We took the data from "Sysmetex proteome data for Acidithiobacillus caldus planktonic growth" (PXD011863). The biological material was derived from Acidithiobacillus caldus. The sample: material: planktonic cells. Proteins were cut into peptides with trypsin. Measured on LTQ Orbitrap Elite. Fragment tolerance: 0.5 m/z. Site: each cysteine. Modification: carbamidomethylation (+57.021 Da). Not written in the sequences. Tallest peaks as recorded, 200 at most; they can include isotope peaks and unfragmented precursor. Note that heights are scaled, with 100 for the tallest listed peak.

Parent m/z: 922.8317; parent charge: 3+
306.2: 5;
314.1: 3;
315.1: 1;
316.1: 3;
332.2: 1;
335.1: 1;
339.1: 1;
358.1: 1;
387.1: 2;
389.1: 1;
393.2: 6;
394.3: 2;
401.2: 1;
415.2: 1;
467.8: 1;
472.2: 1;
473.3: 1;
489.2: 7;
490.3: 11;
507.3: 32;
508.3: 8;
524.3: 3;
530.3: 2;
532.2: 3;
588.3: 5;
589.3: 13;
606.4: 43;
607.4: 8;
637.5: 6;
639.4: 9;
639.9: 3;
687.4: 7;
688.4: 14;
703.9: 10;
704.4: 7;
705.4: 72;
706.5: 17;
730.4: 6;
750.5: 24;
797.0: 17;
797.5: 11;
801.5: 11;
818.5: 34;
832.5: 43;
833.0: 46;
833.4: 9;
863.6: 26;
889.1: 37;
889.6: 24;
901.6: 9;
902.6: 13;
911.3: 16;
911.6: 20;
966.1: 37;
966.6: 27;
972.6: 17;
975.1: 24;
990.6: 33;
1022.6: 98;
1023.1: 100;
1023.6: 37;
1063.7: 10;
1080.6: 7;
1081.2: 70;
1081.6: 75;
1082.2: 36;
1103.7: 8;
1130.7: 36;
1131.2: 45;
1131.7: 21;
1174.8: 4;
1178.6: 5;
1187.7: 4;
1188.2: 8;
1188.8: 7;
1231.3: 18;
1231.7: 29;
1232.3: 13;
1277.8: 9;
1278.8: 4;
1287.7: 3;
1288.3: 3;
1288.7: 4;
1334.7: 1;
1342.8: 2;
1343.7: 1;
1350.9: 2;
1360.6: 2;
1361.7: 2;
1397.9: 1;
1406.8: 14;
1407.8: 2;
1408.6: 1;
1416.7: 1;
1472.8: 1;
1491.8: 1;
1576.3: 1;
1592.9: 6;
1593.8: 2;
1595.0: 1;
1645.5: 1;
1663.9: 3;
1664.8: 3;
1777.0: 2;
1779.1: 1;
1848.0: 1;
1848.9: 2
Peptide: (carb)-GGRPLLIIAEDVEGEALATLVVNSMR
Posterior probability: 85%
Other possibilities: something unlisted (confidence 15%)
Modifications: carbamylation on the N-terminus | Molecular formula: C119H204N34O39S | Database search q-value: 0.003 | From protein: Chaperonin GroEL (groEL, A0A1E7YW66) | Protein positions: 243-268 | Measured neutral mass: 2765.473 Da | Residues the ladder does not order: G1-R3, P4-L5, A9-E10, D11-V12, G14-E15, A18-T19, M25-R26
Identified fragments: 306.2 -> y2+; 314.1 -> b3+; 489.2 -> y4-H2O+; 490.3 -> y4-NH3+; 507.3 -> y4+; 508.3 -> y4+ M+1; 524.3 -> b5+; 588.3 -> y5-H2O+; 589.3 -> y5-NH3+; 606.4 -> y5+; 607.4 -> y5+ M+1; 637.5 -> b6+; 639.4 -> b12++; 687.4 -> y6-H2O+; 688.4 -> y6-NH3+; 703.9 -> b13++; 705.4 -> y6+; 706.5 -> y6+ M+1; 750.5 -> b7+; 797.0 -> b15++; 801.5 -> y7-NH3+; 818.5 -> y7+; 832.5 -> b16++; 863.6 -> b8+; 889.1 -> b17++; 901.6 -> y8-H2O+; 902.6 -> y8-NH3+; 966.1 -> b19-H2O++; 972.6 -> y9-H2O+; 975.1 -> b19++; 990.6 -> y9+; 1022.6 -> b20-H2O++; 1063.7 -> b10+; 1081.2 -> b21++; 1103.7 -> y10+; 1130.7 -> b22++; 1174.8 -> y11+; 1187.7 -> b23++; 1231.3 -> b24++; 1277.8 -> b12+; 1278.8 -> b12+ M+1; 1287.7 -> b25-H2O++; 1342.8 -> y13-H2O+; 1343.7 -> y13-H2O+ M+1; 1406.8 -> b13+; 1407.8 -> b13+ M+1; 1592.9 -> b15+; 1593.8 -> b15+ M+1; 1663.9 -> b16+; 1664.8 -> b16+ M+1; 1777.0 -> b17+